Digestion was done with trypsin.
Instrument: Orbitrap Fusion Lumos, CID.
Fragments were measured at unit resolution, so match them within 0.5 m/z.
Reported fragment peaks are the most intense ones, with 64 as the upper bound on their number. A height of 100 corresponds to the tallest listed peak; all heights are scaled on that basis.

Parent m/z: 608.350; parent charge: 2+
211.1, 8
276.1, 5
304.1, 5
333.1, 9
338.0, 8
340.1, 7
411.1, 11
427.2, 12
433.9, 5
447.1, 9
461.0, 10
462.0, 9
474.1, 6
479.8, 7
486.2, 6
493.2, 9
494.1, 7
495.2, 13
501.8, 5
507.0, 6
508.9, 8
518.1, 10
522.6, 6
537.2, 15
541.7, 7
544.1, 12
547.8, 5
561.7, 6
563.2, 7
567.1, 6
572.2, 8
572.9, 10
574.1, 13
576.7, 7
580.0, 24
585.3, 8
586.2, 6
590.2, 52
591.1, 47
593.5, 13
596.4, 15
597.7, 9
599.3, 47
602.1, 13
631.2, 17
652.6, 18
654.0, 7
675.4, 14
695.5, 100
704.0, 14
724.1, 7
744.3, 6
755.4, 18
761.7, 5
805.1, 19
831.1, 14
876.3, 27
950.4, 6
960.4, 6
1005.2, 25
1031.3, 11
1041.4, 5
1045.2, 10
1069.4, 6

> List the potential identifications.
IAAESIGINVTK
P(correct): 0.99

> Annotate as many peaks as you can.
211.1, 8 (unknown)
276.1, 5 (unknown)
304.1, 5 (unknown)
333.1, 9 (unknown)
338.0, 8 (unknown)
340.1, 7 (unknown)
411.1, 11 (unknown)
427.2, 12 (unknown)
433.9, 5 (unknown)
447.1, 9 (unknown)
461.0, 10 (y4)
462.0, 9 (unknown)
474.1, 6 (unknown)
479.8, 7 (unknown)
486.2, 6 (unknown)
493.2, 9 (unknown)
494.1, 7 (unknown)
495.2, 13 (unknown)
501.8, 5 (unknown)
507.0, 6 (unknown)
508.9, 8 (unknown)
518.1, 10 (unknown)
522.6, 6 (unknown)
537.2, 15 (unknown)
541.7, 7 (unknown)
544.1, 12 (unknown)
547.8, 5 (unknown)
561.7, 6 (unknown)
563.2, 7 (unknown)
567.1, 6 (b6-H2O)
572.2, 8 (unknown)
572.9, 10 (unknown)
574.1, 13 (y5)
576.7, 7 (unknown)
580.0, 24 (unknown)
585.3, 8 (b6)
586.2, 6 (unknown)
590.2, 52 (unknown)
591.1, 47 (unknown)
593.5, 13 (unknown)
596.4, 15 (unknown)
597.7, 9 (unknown)
599.3, 47 (precursor-H2O 2+)
602.1, 13 (unknown)
631.2, 17 (y6)
652.6, 18 (unknown)
654.0, 7 (unknown)
675.4, 14 (unknown)
695.5, 100 (unknown)
704.0, 14 (unknown)
724.1, 7 (unknown)
744.3, 6 (y7)
755.4, 18 (b8)
761.7, 5 (unknown)
805.1, 19 (unknown)
831.1, 14 (y8)
876.3, 27 (unknown)
950.4, 6 (b10-H2O)
960.4, 6 (y9)
1005.2, 25 (unknown)
1031.3, 11 (y10)
1041.4, 5 (a11)
1045.2, 10 (unknown)
1069.4, 6 (b11)

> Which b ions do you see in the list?
b6, b8 and b11.

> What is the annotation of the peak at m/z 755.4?
The signal at m/z 755.4 is annotated b8: the first 8 residues (IAAESIGI), charge 1+.

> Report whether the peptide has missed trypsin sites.
No missed cleavages.

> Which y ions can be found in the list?
y4, y5, y6, y7, y8, y9 and y10.